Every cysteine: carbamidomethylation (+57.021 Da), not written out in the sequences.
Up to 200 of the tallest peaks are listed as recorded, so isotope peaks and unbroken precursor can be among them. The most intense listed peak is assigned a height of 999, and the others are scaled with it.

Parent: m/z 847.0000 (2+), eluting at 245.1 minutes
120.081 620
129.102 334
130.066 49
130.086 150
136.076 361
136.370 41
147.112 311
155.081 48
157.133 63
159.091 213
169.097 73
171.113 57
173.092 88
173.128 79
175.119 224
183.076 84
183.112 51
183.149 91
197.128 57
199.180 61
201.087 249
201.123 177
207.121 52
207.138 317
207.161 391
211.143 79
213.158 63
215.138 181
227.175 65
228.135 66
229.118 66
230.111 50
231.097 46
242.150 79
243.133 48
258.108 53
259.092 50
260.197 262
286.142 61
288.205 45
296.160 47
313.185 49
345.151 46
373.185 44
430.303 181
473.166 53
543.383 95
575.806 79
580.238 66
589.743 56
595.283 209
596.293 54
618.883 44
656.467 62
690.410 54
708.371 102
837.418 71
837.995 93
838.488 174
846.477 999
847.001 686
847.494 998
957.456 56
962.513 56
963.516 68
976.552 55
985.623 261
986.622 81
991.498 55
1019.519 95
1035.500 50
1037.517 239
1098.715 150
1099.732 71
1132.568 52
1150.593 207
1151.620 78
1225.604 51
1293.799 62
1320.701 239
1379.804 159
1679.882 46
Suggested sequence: [Acetyl]-SALSGHLETVILGLLK
Certainty: very strong
Mods: acetylation on the N-terminus | Chemical formula: C77H133N19O23 | Mass error: +1.9 ppm | Explained intensity: 41% | Order not fixed by the main ion series: S1-A2, S4-H6, T9-V10
Explained peaks: 129.102 y1-H2O, 130.086 y1-NH3, 147.112 y1, 171.113 int(LG), 173.092 a2, 173.128 int(LS-CO), 183.076 b2-H2O, 183.112 int(LS-H2O), 199.180 int(IL-CO), 201.087 b2, 201.123 int(LS), 213.158 int(VI), 215.138 int(LE-CO), 227.175 int(IL), 231.097 int(ET), 243.133 int(LE), 260.197 y2, 296.160 b3-H2O, 430.303 y4, 543.383 y5, 575.806 b11++, 595.283 b6, 656.467 y6, 690.410 y13++, 708.371 b7, 837.418 b8, 837.995 prec-H2O++, 838.488 prec-NH3++, 985.623 y9, 986.622 y9 13C, 1019.519 b10-H2O, 1037.517 b10, 1098.715 y10, 1150.593 b11, 1320.701 b13, 1379.804 y13

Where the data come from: The sample was taken from Homo sapiens. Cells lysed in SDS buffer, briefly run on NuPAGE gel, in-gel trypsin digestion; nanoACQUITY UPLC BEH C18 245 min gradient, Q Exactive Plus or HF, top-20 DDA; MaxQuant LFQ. Conditions of this sample: strain: OVISE; material: cultured cells; genotype: ARID1A mutant with tet-inducible wild-type ARID1A; treatment: doxycycline (ARID1A induction); dose: 1 µg/ml; time: 96 h; medium: RPMI 1640 with 10% fetal calf serum. For digestion, trypsin was used. The method of fragmentation was HCD.